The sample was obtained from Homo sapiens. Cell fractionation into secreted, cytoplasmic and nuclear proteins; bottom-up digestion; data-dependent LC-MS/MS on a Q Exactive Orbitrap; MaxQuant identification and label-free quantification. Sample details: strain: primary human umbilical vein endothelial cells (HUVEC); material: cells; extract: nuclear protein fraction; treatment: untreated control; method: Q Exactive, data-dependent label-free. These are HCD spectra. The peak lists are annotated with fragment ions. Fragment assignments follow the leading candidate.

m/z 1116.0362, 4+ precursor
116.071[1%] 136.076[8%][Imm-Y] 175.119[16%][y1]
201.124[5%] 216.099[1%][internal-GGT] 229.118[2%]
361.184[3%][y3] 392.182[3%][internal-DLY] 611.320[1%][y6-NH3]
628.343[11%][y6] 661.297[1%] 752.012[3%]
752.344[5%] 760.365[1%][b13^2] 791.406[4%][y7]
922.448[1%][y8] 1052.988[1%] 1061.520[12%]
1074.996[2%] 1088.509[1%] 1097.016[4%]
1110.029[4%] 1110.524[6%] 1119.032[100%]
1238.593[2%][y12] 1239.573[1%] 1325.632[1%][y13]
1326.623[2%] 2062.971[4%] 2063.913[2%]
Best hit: GIHETTFNSIMKC(cam)DVDIRKDLYAN(deam)TVLSGGTTMYPGIADR, speculative, 30% or GIHETTFN(deam)SIMKC(cam)DVDIRKDLYANTVLSGGTTMYPGIADR, speculative, 15% or GIHETTFNSIMKC(cam)DVDIRKDLYANTVLSGGTTMYPGIADR as its M+1 isotope, speculative, 10% or anything else, tentative, 45%
Measured neutral mass: 4460.116 Da